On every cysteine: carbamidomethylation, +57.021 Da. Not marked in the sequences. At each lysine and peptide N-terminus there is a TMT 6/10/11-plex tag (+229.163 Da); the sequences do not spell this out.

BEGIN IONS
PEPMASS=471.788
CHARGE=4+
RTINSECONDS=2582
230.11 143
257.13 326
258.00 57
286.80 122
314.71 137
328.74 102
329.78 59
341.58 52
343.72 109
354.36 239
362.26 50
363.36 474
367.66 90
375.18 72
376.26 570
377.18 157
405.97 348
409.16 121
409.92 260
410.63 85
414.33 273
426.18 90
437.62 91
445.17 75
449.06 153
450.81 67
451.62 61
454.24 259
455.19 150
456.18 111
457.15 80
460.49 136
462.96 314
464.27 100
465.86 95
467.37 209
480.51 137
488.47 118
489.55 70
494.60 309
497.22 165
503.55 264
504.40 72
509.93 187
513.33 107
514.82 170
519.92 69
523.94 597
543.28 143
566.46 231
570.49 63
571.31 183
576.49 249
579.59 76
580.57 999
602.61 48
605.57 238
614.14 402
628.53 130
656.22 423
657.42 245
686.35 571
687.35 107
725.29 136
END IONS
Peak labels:
376.26 y1 +K
513.33 y2 +H
257.13 y2 2+
628.53 y3 +D
725.29 y4 +P
363.36 y4 2+
480.51 b4 2+
523.94 b5 2+ +S
580.57 b6 2+ +L
686.35 b8 2+ +PD
Peptide call: FKPQSLPDHK
Match probability: 99%
Alternative assignments: none in contention
Mods: only the fixed ones | Molecular formula: C79[13C]12H145N18[15N]3O21 | Calculated mass: 1883.1238 Da | Matched intensity: 33% | Protein match: Tissue alpha-L-fucosidase (FUCA1, P04066) | Organism: Homo sapiens | Residues the ladder does not order: F1-Q4

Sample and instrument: The biological material was derived from Homo sapiens. Experimental condition: run type: fraction series; material: hiPSC-derived pancreatic endocrine cells and adult pancreatic islets (mixed in TMT pool); extract: basic pH reversed-phase peptide fraction. Enzyme: trypsin. MS instrument: Orbitrap Fusion | fragmentation: CID. Fragment m/z values are accurate only to about 0.5.